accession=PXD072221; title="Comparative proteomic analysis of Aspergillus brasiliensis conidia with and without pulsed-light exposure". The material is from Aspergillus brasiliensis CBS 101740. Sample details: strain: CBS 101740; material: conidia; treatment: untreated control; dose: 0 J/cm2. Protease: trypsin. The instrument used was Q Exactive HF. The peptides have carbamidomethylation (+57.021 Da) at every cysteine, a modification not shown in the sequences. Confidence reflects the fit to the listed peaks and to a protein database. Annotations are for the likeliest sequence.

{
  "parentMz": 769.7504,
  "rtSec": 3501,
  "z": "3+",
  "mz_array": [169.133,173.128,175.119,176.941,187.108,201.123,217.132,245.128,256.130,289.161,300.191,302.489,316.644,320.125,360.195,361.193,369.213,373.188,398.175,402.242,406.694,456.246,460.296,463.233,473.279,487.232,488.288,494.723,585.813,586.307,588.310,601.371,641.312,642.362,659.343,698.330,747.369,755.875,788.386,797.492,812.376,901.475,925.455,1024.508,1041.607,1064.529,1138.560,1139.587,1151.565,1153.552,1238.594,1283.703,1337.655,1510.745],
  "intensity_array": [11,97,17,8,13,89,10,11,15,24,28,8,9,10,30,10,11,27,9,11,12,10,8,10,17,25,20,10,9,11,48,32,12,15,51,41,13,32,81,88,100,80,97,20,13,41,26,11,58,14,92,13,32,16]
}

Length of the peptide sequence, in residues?
Its length is 22 residues.

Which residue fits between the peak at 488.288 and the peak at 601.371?
A residue mass of 113.084, that of leucine or isoleucine (L/I), matches the observed gap of 113.083.

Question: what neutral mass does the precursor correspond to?
(m/z − 1.00728) × 3 = 2306.229 Da.

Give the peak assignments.
| m/z | ion |
|---|---|
| 175.119 | y1 |
| 217.132 | internal PF-CO |
| 245.128 | internal PF |
| 289.161 | y3 |
| 360.195 | y4 |
| 373.188 | internal PFQ |
| 398.175 | y9-NH3++ |
| 406.694 | y9++ |
| 463.233 | y10++ |
| 487.232 | internal PFQN |
| 488.288 | b4 |
| 601.371 | b5 |
| 641.312 | y7 |
| 642.362 | b11++ |
| 698.330 | y8 |
| 747.369 | y15-NH3++ |
| 755.875 | y15++ |
| 797.492 | b7 |
| 812.376 | y9 |
| 901.475 | y18-H2O++ |
| 925.455 | y10 |
| 1041.607 | b9 |
| 1138.560 | y12 |
| 1283.703 | b11 |
| 1510.745 | y15 |

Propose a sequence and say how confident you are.
KPYVLPVPFQNVLNGGSHAGGR (prob. 0.99)
Probable co-eluting peptide: SIVSSYIEAGEINR/2 at m/z 769.40, with b2 201.123, b3 300.191, y3 402.242, y5 588.310, y6 659.343, y7 788.386, y9 1064.529, y10 1151.565, y11 1238.594